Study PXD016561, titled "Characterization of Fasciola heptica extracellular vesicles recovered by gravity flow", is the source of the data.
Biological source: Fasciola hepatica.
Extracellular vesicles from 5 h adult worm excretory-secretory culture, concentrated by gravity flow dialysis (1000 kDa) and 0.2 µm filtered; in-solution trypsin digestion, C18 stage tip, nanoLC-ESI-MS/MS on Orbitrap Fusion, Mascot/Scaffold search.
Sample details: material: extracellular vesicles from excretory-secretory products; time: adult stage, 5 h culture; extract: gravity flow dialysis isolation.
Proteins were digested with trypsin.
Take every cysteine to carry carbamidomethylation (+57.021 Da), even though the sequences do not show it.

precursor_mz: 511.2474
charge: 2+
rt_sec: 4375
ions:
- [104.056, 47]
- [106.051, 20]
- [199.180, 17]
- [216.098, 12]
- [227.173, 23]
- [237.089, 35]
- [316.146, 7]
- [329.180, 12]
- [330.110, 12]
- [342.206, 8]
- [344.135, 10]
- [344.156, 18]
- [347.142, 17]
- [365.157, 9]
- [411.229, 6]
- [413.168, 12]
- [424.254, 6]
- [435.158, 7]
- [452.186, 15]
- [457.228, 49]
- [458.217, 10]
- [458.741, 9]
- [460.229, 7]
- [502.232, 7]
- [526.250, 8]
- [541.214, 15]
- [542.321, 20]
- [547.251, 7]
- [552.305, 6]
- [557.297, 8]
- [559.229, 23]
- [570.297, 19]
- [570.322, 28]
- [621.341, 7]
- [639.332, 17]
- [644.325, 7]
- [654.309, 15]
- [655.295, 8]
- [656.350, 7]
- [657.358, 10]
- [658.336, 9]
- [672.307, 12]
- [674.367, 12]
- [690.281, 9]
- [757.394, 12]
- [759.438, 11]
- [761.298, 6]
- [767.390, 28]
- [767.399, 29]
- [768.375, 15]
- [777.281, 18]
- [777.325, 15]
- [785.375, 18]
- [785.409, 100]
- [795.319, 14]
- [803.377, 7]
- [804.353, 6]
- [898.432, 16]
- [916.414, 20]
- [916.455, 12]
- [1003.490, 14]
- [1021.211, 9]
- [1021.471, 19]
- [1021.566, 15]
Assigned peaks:
106.051	y1
237.089	y2
365.157	y3
452.186	y4
795.319	y7
227.173	b2
342.206	b3
457.228	b4
570.322	b5
657.358	b6
785.409	b7
916.455	b8
347.142	y3-H2O
435.158	y4-NH3
547.251	y5-H2O
777.325	y7-H2O
552.305	b5-H2O
639.332	b6-H2O
767.390	b7-H2O
768.375	b7-NH3
898.432	b8-H2O
199.180	a2
542.321	a5
502.232	p-H2O^2
216.098	int(SQ)
460.229	int(LSQM)
104.056	imm M
Best hit: IIDDLSQMS [0.99]
Modifications: none; Intensity explained: 56%; Cleavages seen: 7 of 8; Species: Fasciola hepatica